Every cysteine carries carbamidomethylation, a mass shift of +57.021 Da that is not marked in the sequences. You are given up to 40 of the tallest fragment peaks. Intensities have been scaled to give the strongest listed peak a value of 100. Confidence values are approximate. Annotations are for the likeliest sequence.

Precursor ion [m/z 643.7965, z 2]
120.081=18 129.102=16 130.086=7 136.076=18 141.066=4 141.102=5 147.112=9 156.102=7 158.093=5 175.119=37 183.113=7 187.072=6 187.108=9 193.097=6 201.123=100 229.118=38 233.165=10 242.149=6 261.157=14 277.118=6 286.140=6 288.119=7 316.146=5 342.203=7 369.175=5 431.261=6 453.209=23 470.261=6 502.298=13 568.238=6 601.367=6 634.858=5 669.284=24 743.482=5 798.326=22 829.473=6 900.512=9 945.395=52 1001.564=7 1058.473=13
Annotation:
175.119	y1
453.209	y3
568.238	y4
669.284	y5
798.326	y6
945.395	y7
1058.473	y8
229.118	b2
342.203	b3
158.093	y1-NH3
201.123	a2
233.165	internal IF-CO
261.157	internal IF
277.118	internal FE
120.081	imm(F)
136.076	imm(Y)
Top candidate: DIIFETDYDR
Reliability: secure, 99%
Other candidates: none in contention
Modifications: none
Calculated mass: 1285.5826 Da
Precursor error: -3.3 ppm
Explained intensity: 70%
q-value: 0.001
Observed mass: 1285.578 Da
Order not shown by the fragments: D1-I2, Y8-D9

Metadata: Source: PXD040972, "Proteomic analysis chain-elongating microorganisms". Sample conditions: organism: Clostridium kluyveri-dominated enrichment culture; material: cell pellet; medium: mineral medium. The proteins had been digested by trypsin. Instrument: Q Exactive; fragmentation: HCD.